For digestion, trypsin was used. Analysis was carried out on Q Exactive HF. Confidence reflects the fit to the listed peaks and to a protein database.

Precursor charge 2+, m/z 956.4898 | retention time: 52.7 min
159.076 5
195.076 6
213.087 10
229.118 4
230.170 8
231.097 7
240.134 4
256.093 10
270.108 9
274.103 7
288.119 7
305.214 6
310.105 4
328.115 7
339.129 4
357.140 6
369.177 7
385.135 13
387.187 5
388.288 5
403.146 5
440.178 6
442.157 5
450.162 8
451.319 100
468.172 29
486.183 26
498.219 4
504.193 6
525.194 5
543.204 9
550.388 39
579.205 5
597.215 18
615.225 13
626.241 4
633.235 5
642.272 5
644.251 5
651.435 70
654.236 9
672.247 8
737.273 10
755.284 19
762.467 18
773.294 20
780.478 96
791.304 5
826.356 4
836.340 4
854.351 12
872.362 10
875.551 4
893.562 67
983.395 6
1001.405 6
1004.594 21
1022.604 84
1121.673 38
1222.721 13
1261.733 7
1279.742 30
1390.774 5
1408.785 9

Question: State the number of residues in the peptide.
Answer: A total of 15 residues.

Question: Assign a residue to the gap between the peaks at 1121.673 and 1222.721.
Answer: Here the gap is 101.048, a match for threonine (T) with its residue mass of 101.048.

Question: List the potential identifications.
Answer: ETDGTEGTVEIETVK[TMTpro], probability 99%

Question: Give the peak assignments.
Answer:
  451.319 y1
  780.478 y4
  1022.604 y6
  651.435 y3
  893.562 y5
  550.388 y2
  1121.673 y7
  1279.742 y9
  486.183 b5-H2O
  1004.594 y6-H2O
  773.294 b8-H2O
  762.467 y4-H2O
  1222.721 y8
  385.135 b4-H2O
  615.225 b6-H2O
  872.362 b9-H2O
  256.093 TDG-H2O internal
  213.087 b2-H2O
  1408.785 y10
  270.108 GTE-H2O internal
  672.247 b7-H2O
  231.097 b2
  1261.733 y9-H2O
  328.115 b3-H2O
  274.103 TDG internal
  288.119 GTE internal
  504.193 b5
  305.214 cleaved tag
  1001.405 b10-H2O
  791.304 b8
  159.076 GT internal
  403.146 b4
  633.235 b6
  387.187 EGTV internal
  1390.774 y10-H2O
  229.118 VE internal
  875.551 y5-H2O

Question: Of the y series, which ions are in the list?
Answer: y1, y2, y3, y4, y5, y6, y7, y8, y9 and y10.